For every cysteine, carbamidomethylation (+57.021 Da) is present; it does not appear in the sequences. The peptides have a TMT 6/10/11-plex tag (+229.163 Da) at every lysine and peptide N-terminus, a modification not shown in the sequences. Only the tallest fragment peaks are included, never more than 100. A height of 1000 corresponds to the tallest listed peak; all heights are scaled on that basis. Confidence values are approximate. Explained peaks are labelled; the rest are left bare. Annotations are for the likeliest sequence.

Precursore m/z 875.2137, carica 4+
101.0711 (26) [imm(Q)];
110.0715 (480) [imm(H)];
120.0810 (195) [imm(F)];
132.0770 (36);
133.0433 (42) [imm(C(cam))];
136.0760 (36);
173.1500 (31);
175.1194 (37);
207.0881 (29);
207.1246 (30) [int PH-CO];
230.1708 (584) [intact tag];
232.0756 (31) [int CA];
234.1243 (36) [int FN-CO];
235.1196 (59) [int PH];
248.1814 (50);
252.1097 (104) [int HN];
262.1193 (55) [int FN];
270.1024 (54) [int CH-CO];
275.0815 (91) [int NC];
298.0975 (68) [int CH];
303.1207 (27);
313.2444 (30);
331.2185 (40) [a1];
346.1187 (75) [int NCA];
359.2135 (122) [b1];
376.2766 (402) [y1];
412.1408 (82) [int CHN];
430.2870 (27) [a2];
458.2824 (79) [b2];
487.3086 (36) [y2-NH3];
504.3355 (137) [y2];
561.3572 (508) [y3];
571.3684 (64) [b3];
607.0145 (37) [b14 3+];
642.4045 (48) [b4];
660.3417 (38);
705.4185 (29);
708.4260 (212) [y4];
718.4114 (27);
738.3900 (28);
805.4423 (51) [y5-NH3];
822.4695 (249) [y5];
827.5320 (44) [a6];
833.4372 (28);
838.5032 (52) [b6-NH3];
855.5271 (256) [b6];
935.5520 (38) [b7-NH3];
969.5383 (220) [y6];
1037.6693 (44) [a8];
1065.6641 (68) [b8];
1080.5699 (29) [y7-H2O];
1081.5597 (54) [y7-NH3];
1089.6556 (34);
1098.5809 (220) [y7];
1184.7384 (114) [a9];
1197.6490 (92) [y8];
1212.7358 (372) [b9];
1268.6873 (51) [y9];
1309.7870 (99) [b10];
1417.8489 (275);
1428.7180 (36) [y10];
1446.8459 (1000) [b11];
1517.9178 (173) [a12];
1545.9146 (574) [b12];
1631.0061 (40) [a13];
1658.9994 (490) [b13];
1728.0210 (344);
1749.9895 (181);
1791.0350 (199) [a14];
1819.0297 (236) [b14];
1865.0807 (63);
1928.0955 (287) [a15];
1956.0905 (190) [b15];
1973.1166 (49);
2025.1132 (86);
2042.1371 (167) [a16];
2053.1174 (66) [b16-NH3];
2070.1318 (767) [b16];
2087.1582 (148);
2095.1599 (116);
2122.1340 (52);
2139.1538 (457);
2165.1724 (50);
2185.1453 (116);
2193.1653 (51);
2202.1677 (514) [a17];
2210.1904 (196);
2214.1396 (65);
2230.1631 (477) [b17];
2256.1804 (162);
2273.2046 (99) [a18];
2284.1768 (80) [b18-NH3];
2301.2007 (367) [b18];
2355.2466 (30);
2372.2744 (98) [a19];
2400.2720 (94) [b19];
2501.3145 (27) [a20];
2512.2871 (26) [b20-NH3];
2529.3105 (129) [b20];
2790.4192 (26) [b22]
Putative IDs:
1. EVLAGRPLFPHVLCHNCAVEFNFGQK: very high
Chemical formula: C153[13C]8H247N41[15N]2O40S2; Precursor error: -0.3 ppm; Intensity explained: 80%; Bond coverage: 23 of 25; Source protein: Heterogeneous nuclear ribonucleoprotein U (HNRNPU, Q00839); Observed mass: 3496.826 Da; Order not fixed by the main ion series: G5-R6, P7-L8

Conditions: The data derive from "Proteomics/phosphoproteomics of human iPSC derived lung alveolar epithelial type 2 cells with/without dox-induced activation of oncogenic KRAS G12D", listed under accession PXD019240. The sample was obtained from Homo sapiens. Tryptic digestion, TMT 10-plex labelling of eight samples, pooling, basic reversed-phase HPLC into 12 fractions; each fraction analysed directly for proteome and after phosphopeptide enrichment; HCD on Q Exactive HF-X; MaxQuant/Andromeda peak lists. Experimental condition: strain: iPSC line with NKX2-1 GFP and SFTPC tdTomato reporters; material: iPSC-derived alveolar epithelial type 2 cells; genotype: doxycycline-inducible KRAS G12D in AAVS1; extract: whole proteome; tmt mix: doxycycline vs vehicle. The digest was prepared with trypsin. Instrument: Q Exactive HF-X. Processing: isotope clusters collapsed and converted to charge 1; other peaks left as measured.